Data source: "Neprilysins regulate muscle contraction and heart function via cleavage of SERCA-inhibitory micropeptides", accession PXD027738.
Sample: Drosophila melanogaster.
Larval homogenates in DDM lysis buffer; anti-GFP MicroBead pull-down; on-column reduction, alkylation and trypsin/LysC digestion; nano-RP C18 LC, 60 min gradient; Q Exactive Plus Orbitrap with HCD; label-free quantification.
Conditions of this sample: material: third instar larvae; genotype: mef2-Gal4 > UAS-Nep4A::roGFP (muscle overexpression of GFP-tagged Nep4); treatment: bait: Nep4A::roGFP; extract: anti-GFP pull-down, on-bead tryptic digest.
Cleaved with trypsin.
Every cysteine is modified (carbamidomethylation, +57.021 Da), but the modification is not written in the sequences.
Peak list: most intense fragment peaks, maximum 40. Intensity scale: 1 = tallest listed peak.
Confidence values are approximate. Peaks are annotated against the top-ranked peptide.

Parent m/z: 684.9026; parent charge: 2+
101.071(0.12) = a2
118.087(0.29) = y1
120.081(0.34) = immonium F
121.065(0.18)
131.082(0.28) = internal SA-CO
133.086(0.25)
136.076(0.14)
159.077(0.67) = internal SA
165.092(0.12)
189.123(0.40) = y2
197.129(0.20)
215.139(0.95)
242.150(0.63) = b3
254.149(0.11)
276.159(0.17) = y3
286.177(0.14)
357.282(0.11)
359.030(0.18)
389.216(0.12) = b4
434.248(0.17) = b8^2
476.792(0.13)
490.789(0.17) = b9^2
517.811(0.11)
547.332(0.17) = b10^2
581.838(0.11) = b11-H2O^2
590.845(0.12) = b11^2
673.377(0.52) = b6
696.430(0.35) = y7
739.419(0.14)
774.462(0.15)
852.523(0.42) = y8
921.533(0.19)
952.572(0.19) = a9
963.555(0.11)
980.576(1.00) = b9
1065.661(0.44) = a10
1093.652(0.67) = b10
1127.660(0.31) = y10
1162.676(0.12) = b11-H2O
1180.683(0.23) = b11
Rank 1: GALFQRPPLISAV, 0.99
Modifications: none | Formula: C64H105N17O16 | Calculated mass: 1367.7925 Da | Precursor mass error: -1.4 ppm | Intensity explained: 71% | Backbone bonds with an ion: 9 of 12 | Termini: one end was not made by the enzyme | Order taken from the database: G1-L3